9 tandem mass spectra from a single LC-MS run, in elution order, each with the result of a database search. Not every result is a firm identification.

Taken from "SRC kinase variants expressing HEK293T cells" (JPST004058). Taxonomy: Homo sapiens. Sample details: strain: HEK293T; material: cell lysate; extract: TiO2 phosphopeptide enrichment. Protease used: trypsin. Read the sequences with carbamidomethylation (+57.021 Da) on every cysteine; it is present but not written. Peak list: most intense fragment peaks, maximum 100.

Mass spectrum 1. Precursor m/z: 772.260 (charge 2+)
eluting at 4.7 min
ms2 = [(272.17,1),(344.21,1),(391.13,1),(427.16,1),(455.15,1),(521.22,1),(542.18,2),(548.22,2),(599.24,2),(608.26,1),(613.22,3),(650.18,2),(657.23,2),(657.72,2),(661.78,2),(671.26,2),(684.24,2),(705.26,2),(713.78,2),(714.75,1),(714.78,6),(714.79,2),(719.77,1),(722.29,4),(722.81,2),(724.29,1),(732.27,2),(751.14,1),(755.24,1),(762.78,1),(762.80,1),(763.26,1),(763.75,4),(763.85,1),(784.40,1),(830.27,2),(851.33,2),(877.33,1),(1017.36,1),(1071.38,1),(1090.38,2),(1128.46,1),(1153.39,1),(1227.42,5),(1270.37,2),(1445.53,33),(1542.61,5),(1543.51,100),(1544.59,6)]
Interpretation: DDSHS(+79.97)AEDSEDEK
Match confidence: probable, 85%
Other contenders: other - unlikely, 15%
Modified residues: phosphorylation on S5
Intensity explained: 53%
Backbone bonds with an ion: 5 of 12
Residues the ladder does not order: S3-H4, S5-A6, D8-K13
Ions assigned: y(6)+ = 722.29 | y(7)+ = 851.33 | y(11)++ = 657.23 | y(12)++ = 714.75 | b(4)+ = 455.15 | y(6)-NH3+ = 705.26 | y(10)-H3PO4+ = 1128.46 | a(4)+ = 427.16 | precursor-H2O++ = 763.26 | precursor-NH3++ = 763.75 | precursor+ = 1543.51

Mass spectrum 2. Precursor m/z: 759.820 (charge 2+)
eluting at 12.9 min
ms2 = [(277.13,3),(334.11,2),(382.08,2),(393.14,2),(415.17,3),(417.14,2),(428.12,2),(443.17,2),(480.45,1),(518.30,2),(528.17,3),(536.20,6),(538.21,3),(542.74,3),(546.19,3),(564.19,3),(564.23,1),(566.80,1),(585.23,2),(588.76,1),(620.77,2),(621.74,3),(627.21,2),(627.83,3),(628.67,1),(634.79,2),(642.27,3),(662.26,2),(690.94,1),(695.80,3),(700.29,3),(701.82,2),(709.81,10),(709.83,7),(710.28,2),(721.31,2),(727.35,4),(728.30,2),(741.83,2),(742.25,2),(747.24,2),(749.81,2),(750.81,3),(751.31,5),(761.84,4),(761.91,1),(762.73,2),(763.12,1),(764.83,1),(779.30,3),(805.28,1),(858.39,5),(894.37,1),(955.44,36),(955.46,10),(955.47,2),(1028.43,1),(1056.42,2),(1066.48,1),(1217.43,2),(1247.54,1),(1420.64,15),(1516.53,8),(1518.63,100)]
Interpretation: MDSTEPPY(+79.97)SQKR
Match confidence: probable, 90%
Modified residues: phosphorylation on Y8
Intensity explained: 55%
Backbone bonds with an ion: 5 of 11
Residues the ladder does not order: M1-S3, P7-Y8, S9-R12
Ions assigned: y(4)+ = 518.30 | y(6)+ = 858.39 | y(7)+ = 955.44 | y(8)++ = 542.74 | b(3)+ = 334.11 | b(5)+ = 564.19 | y(8)-H2O+ = 1066.48 | b(4)-H2O+ = 417.14 | b(5)-H2O+ = 546.19 | a(5)+ = 536.20 | precursor-H2O++ = 750.81 | precursor-NH3++ = 751.31 | precursor+ = 1518.63 | int PY(+79.97)S = 428.12

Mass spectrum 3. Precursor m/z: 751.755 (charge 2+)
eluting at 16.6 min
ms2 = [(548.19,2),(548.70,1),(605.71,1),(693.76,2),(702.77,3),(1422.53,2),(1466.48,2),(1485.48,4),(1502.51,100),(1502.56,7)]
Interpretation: YEDY(+79.97)DY(+79.97)RYR
Match confidence: possible, 50%
Other contenders: YEDY(+79.97)DYRY(+79.97)R - unlikely, 30%; YEDYDY(+79.97)RY(+79.97)R - unlikely, 10%
Ions assigned (top candidate): y(6)++ = 548.19 | y(7)++ = 605.71 | precursor-H3PO4++ = 702.77 | precursor+ = 1502.51

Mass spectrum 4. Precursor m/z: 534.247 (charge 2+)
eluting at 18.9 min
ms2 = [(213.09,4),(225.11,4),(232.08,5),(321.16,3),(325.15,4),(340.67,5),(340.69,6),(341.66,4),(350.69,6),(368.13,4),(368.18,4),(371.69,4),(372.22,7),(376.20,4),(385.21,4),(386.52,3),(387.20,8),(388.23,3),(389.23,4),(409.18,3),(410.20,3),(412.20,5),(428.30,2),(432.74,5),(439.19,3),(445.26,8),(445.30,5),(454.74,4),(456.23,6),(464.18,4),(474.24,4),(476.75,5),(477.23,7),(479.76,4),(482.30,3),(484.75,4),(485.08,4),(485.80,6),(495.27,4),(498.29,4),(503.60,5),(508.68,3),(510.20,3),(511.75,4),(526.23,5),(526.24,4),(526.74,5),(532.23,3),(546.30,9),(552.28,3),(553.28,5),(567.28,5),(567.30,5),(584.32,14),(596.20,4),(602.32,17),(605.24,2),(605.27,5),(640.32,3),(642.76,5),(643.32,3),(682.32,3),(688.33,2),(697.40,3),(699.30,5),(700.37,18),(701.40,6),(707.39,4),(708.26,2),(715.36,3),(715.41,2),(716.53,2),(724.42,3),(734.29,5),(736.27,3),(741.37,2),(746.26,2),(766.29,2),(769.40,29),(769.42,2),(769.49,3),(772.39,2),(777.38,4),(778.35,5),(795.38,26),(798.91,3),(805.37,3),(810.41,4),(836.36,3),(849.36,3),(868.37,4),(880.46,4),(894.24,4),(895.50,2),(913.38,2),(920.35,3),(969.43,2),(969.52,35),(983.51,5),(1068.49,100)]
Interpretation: SLS(+79.97)PGTGGGVR
Match confidence: probable, 85%
Other contenders: S(+79.97)LSPGTGGGVR - unlikely, 5%
Modified residues: phosphorylation on S3
Intensity explained: 14%
Backbone bonds with an ion: 4 of 10
Residues the ladder does not order: S1-S3, P4-G5, G8-R11
Ions assigned (top candidate): y(4)+ = 388.23 | y(5)+ = 445.26 | y(6)+ = 546.30 | y(8)+ = 700.37 | y(8)++ = 350.69 | b(3)+ = 368.13 | y(9)-H3PO4+ = 769.40 | y(9)-H2O+ = 849.36 | b(6)-H2O+ = 605.24

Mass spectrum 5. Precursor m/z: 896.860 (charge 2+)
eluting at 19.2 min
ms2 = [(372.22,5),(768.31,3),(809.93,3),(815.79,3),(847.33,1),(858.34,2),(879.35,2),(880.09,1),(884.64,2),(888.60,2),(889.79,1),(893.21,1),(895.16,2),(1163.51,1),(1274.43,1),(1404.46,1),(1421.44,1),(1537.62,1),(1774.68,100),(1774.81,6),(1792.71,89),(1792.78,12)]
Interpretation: QEEDEDY(+79.97)REFPQK
Match confidence: probable, 90%
Modified residues: phosphorylation on Y7
Intensity explained: 41%
Backbone bonds with an ion: 3 of 12
Residues the ladder does not order: Q1-E2, E3-E9, P11-K13
Ions assigned: y(3)+ = 372.22 | y(11)++ = 768.31 | b(9)+ = 1274.43 | b(10)-NH3+ = 1404.46 | precursor+ = 1792.71

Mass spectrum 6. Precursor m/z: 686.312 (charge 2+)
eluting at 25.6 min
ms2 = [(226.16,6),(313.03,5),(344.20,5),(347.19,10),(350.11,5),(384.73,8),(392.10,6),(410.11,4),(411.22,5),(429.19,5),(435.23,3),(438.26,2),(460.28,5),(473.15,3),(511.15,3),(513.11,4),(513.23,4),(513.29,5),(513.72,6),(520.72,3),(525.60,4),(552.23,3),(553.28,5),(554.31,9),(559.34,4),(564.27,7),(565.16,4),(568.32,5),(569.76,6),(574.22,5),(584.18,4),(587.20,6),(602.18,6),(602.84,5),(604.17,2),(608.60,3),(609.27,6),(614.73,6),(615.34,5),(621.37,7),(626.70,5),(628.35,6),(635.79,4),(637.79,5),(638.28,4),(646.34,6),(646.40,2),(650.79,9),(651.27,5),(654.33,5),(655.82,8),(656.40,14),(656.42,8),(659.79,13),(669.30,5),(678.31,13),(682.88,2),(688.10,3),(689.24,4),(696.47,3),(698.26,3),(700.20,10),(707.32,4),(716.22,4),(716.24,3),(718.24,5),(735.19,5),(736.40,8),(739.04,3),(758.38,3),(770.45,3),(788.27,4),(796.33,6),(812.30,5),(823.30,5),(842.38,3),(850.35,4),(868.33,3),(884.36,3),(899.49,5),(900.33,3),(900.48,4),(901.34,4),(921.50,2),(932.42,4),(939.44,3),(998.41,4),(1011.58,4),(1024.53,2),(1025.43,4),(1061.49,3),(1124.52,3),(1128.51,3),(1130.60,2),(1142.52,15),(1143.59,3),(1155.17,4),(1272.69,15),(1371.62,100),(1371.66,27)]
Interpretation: TQY(+79.97)ENPVLEAK
Match confidence: probable, 90%
Modified residues: phosphorylation on Y3
Intensity explained: 30%
Backbone bonds with an ion: 8 of 10
Residues the ladder does not order: E9-K11
Ions assigned: y(3)+ = 347.19 | y(4)+ = 460.28 | y(5)+ = 559.34 | y(6)+ = 656.40 | y(7)+ = 770.45 | y(8)+ = 899.49 | y(9)+ = 1142.52 | y(10)++ = 635.79 | b(3)+ = 473.15 | b(4)+ = 602.18 | b(5)+ = 716.22 | b(8)+ = 1025.43 | y(9)-H2O+ = 1124.52 | b(4)-H2O+ = 584.18 | precursor+ = 1371.62

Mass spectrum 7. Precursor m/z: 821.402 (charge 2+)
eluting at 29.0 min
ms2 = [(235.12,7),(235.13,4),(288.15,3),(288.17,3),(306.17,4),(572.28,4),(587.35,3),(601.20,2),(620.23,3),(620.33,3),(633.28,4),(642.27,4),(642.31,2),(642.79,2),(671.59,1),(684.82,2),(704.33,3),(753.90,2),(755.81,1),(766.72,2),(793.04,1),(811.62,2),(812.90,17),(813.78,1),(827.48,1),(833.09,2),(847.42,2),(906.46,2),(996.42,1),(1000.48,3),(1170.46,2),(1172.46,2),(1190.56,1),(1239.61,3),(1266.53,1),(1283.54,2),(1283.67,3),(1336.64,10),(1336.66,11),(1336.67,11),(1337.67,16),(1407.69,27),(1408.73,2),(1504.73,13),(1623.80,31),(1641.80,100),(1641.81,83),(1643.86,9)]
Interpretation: HPAPPPSNY(+79.97)EILVK
Match confidence: probable, 90%
Modified residues: phosphorylation on Y9
Intensity explained: 46%
Backbone bonds with an ion: 6 of 13
Residues the ladder does not order: P5-E10, L12-K14
Ions assigned: y(10)+ = 1239.61 | y(11)+ = 1336.66 | y(12)+ = 1407.69 | y(13)+ = 1504.73 | b(2)+ = 235.12 | b(10)+ = 1170.46 | b(11)+ = 1283.54 | b(11)++ = 642.27 | b(3)-H2O+ = 288.15 | b(11)-NH3+ = 1266.53 | b(11)-H2O++ = 633.28 | precursor-NH3++ = 812.90 | precursor+ = 1641.81 | y(11)+ M+1 = 1337.67

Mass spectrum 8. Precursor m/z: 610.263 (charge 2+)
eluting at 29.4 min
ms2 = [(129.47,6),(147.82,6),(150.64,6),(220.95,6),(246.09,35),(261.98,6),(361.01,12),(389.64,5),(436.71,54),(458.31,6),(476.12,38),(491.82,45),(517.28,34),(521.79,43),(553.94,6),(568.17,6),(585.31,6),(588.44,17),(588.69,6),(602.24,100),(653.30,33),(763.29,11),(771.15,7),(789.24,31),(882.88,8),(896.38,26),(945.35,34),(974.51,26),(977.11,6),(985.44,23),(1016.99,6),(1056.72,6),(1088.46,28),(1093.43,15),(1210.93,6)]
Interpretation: MNITY(+79.97)DNLR
Match confidence: possible, 60%
Other contenders: MNIT(+79.97)YDNLR - unlikely, 30%
Ions assigned (top candidate): y(4)+ = 517.28 | y(8)+ = 1088.46 | b(2)+ = 246.09

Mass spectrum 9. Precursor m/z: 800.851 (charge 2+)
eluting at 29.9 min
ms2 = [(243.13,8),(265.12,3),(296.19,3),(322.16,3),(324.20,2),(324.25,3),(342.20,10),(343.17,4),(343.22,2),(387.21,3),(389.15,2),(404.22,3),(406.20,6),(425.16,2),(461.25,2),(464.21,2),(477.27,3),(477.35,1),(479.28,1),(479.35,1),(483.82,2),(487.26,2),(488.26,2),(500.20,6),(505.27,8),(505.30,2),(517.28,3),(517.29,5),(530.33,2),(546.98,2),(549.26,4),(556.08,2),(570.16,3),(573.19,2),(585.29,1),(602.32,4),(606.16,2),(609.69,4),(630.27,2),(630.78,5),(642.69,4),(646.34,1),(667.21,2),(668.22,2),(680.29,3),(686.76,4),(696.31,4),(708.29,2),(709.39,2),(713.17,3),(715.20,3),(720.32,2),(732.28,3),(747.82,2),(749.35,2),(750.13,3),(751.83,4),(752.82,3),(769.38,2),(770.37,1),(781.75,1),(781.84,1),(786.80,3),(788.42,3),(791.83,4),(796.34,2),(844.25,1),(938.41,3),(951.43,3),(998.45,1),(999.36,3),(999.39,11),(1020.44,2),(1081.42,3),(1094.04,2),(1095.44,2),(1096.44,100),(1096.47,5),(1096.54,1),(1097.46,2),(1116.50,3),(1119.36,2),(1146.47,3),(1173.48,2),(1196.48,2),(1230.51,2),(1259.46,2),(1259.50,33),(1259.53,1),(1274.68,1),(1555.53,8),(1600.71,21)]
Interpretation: ELVYPPDY(+79.97)NPEGK
Match confidence: probable, 90%
Modified residues: phosphorylation on Y8
Intensity explained: 46%
Backbone bonds with an ion: 4 of 12
Residues the ladder does not order: E1-L2, P6-K13
Ions assigned: y(8)+ = 999.39 | y(8)++ = 500.20 | y(9)+ = 1096.44 | y(10)+ = 1259.50 | b(2)+ = 243.13 | b(3)+ = 342.20 | b(4)+ = 505.27 | b(5)+ = 602.32 | b(4)-H2O+ = 487.26 | a(4)+ = 477.27 | int PDY(+79.97)N = 570.16